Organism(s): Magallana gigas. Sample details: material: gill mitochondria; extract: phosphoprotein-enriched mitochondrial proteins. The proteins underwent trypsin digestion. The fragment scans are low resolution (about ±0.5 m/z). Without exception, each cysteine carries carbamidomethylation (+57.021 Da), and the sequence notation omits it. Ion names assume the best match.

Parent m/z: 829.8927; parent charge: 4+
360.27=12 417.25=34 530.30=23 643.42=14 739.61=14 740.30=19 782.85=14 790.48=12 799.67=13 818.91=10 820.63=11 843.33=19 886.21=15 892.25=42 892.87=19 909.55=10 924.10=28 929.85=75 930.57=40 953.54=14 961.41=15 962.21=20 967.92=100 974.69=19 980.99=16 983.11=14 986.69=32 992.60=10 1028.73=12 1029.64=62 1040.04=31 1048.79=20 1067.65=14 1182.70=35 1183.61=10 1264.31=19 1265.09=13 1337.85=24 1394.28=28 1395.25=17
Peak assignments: 360.27 y3, 417.25 y4, 530.30 y5, 643.42 y6, 790.48 y7, 953.54 y8, 974.69 b20++, 1067.65 b22++, 1182.70 b24++, 1264.31 b25++, 843.33 b25+++, 1337.85 b26++, 892.25 b26+++, 1394.28 b27++, 929.85 b27+++, 986.69 b29+++, 1029.64 b30+++, 967.92 b28+++ or y28+++
First choice: SIVDEAPHSSLHGAASDAAMDATEYFLIGQGR - high, 90%
Calculated monoisotopic mass: 3315.5466 Da; Precursor error: -1.5 ppm; Share of listed intensity explained: 61%; Taxon: Magallana gigas; Measured neutral mass: 3315.542 Da